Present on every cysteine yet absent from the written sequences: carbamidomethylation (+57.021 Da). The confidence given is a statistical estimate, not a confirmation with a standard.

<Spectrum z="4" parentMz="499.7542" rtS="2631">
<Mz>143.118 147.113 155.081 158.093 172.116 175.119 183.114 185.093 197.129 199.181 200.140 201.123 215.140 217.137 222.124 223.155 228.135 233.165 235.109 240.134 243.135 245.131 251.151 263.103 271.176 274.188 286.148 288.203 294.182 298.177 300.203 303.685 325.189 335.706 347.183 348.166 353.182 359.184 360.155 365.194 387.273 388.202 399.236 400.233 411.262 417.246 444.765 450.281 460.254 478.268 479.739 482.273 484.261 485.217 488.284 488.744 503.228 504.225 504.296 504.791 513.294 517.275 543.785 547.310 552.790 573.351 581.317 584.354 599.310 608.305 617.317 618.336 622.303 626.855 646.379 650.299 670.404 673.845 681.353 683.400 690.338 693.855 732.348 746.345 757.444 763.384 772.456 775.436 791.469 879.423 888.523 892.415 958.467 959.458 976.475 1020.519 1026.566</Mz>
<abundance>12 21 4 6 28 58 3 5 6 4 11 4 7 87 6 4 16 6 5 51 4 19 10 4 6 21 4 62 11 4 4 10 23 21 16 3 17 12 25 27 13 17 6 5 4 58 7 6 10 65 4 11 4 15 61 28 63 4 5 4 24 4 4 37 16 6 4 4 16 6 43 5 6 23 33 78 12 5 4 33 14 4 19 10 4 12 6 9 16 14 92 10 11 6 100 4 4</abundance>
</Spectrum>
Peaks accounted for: {"976.475": "y8", "650.299": "b6", "503.228": "b5", "288.203": "y2", "488.284": "y4", "417.246": "y3", "175.119": "y1", "240.134": "b3-17", "488.744": "y8^2+", "360.155": "internal PFD", "732.348": "y6", "245.131": "internal PF", "388.202": "b4", "599.310": "y5-18", "552.790": "y9^2+", "485.217": "b5-18", "690.338": "b12^2+", "879.423": "y7", "763.384": "b7", "958.467": "y8-18", "892.415": "b8", "746.345": "b7-17", "215.140": "internal IE-28", "622.303": "a6", "608.305": "y10-18^2+", "399.236": "y3-18", "271.176": "y2-17", "959.458": "y8-17", "158.093": "y1-17", "235.109": "internal DF-28", "673.845": "y11^2+", "1020.519": "b9", "263.103": "internal DF", "543.785": "y9-18^2+", "479.739": "y8-18^2+", "243.135": "internal IE"}
Leading candidate: KGAMDFIEKPFDEAELR [99%]
Modified residues: none
Molecular formula: C89H138N22O28S
Precursor error: +5.3 ppm
Backbone bonds with an ion: 13 of 16
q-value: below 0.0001
Source protein: Response regulator (styR, A0A095FFG9)
Position in protein: 106-122
Precursor neutral mass: 1994.988 Da
Residues the ladder does not order: K1-M4

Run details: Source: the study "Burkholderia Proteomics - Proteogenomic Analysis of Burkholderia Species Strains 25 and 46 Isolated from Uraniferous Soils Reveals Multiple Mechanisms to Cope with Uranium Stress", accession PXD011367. Source species: Burkholderia sp. H5.7(2011). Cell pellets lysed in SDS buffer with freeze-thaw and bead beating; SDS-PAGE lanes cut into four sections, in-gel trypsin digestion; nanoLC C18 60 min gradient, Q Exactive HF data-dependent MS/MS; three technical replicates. The sample: strain: SRS-46; genome: SAMN08567954; material: cells; treatment: untreated (no uranium); dose: 0 µM uranium; time: 1 day; medium: 4 M medium with 0.04% yeast extract. The digest was prepared with trypsin.